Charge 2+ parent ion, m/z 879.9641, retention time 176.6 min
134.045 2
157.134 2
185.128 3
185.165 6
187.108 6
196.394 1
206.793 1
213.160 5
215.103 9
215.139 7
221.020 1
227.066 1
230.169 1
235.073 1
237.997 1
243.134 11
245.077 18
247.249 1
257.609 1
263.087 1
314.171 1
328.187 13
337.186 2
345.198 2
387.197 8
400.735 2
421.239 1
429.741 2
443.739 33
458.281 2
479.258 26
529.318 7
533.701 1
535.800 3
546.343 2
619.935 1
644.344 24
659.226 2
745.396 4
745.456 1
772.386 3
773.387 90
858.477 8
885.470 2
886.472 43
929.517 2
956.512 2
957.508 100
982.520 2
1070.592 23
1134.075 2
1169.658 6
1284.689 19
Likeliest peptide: [+229.1629]-DLADELALVDVIED
Probability correct: 99%
Runners-up: none found
Modifications: a TMT 6/10/11-plex tag on the N-terminus
Formula: C74[13C]4H128N15[15N]O29
Intensity explained: 80%
Bond coverage: 12 of 13
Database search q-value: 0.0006
Neutral mass: 1757.914 Da
Order taken from the database: V11-I12
Peak assignments:
y1 134.045
int. LA-CO 157.134
int. LA 185.128
int. LV-CO 185.165
int. VD-CO 187.108
int. LV 213.160
int. VD 215.103
int. EL-CO 215.139
tag ion 230.169
int. EL 243.134
y2-H2O 245.077
y2 263.087
int. ELA 314.171
int. LVD 328.187
b1 345.198
b2 458.281
b3 529.318
b4 644.344
a5 745.396
b5 773.387
a6 858.477
b6 886.472
a7 929.517
b7 957.508
b8 1070.592
b9 1169.658
b10 1284.689

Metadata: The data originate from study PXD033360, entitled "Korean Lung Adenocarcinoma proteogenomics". The sample under study is from Homo sapiens. Conditions of this sample: material: lung tissue; clinical group: never-smoker lung adenocarcinoma without EGFR or ALK alteration; extract: tryptic peptides, high-pH reversed-phase fraction, global proteome; fraction: 12. Protease: trypsin. Fragmentation by HCD; spectra measured on Q Exactive.